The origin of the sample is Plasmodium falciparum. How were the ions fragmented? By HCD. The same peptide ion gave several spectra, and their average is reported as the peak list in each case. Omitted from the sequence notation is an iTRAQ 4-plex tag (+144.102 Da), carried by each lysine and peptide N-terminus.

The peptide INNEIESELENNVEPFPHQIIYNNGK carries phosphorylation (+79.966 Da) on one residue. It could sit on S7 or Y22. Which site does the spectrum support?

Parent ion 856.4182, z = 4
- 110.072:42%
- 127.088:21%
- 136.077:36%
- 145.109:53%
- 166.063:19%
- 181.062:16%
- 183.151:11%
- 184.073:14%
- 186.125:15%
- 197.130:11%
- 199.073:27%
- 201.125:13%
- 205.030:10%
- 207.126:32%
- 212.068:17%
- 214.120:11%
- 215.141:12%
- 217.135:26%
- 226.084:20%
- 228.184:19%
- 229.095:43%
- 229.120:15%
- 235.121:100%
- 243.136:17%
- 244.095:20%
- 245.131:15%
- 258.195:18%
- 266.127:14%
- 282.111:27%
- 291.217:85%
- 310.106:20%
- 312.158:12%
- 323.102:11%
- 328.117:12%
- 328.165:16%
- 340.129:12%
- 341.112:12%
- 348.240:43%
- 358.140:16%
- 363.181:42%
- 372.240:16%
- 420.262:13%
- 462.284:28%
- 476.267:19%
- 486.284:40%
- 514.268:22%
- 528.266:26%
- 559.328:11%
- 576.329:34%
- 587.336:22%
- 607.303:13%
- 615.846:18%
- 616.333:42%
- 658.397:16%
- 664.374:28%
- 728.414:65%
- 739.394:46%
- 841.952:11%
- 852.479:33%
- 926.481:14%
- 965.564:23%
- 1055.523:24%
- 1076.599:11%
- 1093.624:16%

S7 is the modified position, so the peptide reads INNEIES[Phospho]ELENNVEPFPHQIIYNNGK. y10^2 at 664.374, y5 at 739.394 and y6 at 852.479 will fit S7 but will not fit Y22.

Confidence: near certain, 99%
Fragment matches:
291.217 → y1
348.240 → y2
462.284 → y3
576.329 → y4
739.394 → y5
852.479 → y6
965.564 → y7
1093.624 → y8
615.846 → y9^2
664.374 → y10^2
258.195 → b1
372.240 → b2
486.284 → b3
728.414 → b5
1076.599 → y8-17
841.952 → y13-18^2
926.481 → b7-98
1055.523 → b8-98
186.125 → NV-28 internal
201.125 → VE-28 internal
207.126 → PH-28 internal
214.120 → NV internal
215.141 → EI-28 internal
217.135 → PF-28 internal
226.084 → NE-18 internal
229.095 → NN internal
229.120 → VE internal
235.121 → PH internal
243.136 → EI internal
244.095 → NE internal
245.131 → PF internal
266.127 → HQ internal
328.165 → NNV internal
340.129 → NNE-18 internal
358.140 → NNE internal
363.181 → PHQ internal
476.267 → PHQI internal
607.303 → PFPHQ internal
110.072 → imm H
136.077 → imm Y
145.109 → intact tag